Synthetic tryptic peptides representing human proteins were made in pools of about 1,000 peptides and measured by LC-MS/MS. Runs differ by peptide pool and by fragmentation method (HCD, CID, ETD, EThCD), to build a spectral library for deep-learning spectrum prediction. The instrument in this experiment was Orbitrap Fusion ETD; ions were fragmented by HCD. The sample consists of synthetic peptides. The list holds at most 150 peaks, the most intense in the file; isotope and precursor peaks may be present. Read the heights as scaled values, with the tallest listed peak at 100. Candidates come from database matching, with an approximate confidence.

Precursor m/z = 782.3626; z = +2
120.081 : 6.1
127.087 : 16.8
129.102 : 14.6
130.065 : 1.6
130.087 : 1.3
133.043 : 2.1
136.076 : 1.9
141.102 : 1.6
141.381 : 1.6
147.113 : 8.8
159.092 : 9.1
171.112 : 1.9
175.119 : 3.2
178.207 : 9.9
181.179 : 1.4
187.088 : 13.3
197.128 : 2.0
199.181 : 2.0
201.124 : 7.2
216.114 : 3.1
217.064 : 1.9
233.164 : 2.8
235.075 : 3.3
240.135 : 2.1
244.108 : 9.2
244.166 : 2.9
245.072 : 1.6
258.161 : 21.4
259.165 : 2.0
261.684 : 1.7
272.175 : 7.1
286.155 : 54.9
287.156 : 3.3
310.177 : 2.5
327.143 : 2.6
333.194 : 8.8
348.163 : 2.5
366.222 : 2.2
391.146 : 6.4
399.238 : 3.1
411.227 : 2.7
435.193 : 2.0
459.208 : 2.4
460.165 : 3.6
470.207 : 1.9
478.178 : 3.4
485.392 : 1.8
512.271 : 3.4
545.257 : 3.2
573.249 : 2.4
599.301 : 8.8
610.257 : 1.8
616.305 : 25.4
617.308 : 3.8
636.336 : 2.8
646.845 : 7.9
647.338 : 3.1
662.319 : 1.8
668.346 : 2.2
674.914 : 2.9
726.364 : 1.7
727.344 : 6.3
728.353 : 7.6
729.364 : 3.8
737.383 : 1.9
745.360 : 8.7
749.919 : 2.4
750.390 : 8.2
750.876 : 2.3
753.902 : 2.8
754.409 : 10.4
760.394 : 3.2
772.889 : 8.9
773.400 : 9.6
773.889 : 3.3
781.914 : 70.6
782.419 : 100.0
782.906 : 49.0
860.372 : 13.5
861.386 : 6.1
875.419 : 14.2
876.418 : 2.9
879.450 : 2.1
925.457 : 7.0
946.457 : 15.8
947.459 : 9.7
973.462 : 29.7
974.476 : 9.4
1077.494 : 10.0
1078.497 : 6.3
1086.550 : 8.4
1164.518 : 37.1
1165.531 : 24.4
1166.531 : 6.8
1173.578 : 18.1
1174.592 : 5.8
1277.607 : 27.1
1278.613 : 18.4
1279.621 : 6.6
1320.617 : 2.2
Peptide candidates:
1. GWM[Oxidation]SILDEPGEWK (confidence 0.99)
Modified residues: oxidation on M3 | Molecular formula: C71H102N16O22S | Calculated monoisotopic mass: 1562.7075 Da | Matched intensity: 23% | Bonds covered: 9 of 12 | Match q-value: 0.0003 | Measured neutral mass: 1562.711 Da
Ions assigned: y1-H2O+ = 129.102, y1-NH3+ = 130.087, y1+ = 147.113, immonium W = 159.092, a2+ = 216.114, b2+ = 244.108, b3-CH4SO+ = 327.143, y2+ = 333.194, int(M[Oxidation]SI) = 348.163, b3+ = 391.146, b4-H2O+ = 460.165, int(PGEW) = 470.207, b4+ = 478.178, b5-H2O+ = 573.249, y5+ = 616.305, y5+ isotope = 617.308, y6-H2O+ = 727.344, y6+ = 745.360, y7+ = 860.372, y7+ isotope = 861.386, y8+ = 973.462, y8+ isotope = 974.476, y9+ = 1086.550, y10+ = 1173.578, y10+ isotope = 1174.592, y11+ = 1320.617